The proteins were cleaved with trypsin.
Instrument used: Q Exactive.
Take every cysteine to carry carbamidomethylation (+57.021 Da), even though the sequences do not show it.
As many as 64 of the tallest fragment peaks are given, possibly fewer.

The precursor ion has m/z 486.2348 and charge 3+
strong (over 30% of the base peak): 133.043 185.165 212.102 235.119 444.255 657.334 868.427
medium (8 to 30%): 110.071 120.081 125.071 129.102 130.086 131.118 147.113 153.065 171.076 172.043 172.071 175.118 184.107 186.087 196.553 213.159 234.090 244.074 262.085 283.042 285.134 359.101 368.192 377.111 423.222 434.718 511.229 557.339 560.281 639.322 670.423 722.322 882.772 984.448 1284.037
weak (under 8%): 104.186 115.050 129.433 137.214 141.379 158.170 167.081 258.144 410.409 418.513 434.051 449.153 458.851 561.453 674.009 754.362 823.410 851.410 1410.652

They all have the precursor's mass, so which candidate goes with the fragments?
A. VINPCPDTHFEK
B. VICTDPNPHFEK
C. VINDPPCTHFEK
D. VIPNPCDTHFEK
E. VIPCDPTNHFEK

B, i.e. VICTDPNPHFEK.

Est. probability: 0.99
Fragment ions: a2 = 185.165, y5 = 657.334, y7 = 868.427, C(cam) immonium = 133.043, int(CTD) = 377.111, y1-18 = 129.102, int(CTD-18) = 359.101, y3 = 423.222, y4 = 560.281, y7^2+ = 434.718, H immonium = 110.071, y1 = 147.113, y1-17 = 130.086, b2 = 213.159, int(PNPHFE) = 722.322, int(PHFE) = 511.229, y5-18 = 639.322, F immonium = 120.081, y7-17 = 851.410, y2-18 = 258.144
Probably mixed in: GGGQIIPTAR (2+, m/z 485.28): b2 = 115.050, b3 = 172.071, y1 = 175.118, y4 = 444.255, y5 = 557.339, y6 = 670.423